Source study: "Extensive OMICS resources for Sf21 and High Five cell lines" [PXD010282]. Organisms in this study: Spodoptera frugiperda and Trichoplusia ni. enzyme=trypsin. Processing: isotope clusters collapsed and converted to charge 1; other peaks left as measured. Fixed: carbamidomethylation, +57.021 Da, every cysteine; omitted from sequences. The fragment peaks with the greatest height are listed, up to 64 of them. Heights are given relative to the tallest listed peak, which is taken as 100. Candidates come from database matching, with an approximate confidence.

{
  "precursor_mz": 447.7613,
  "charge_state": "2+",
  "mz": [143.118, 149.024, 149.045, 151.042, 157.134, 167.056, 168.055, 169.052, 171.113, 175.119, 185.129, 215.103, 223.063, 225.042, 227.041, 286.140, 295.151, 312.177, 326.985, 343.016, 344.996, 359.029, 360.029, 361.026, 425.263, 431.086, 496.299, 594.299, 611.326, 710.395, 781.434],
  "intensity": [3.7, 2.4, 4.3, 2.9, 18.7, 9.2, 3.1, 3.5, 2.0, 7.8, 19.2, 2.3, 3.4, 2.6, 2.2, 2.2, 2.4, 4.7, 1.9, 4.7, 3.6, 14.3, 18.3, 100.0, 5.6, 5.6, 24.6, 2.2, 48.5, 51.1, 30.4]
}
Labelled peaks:
143.118  int AV-CO
157.134  a2
171.113  int AV
175.119  y1
185.129  b2
215.103  int VD
286.140  int AVD
295.151  y2-NH3
312.177  y2
425.263  y3
496.299  y4
594.299  y5-NH3
611.326  y5
710.395  y6
781.434  y7
Plausible peptides:
* LAVDALHR	0.99
Chemical formula: C39H67N13O11 | Calculated mass: 893.5083 Da | Mass error: -0.3 ppm | Bonds covered: 7 of 7 | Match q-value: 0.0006 | Protein's organism: Trichoplusia ni | Observed mass: 893.508 Da | Order not fixed by the main ion series: none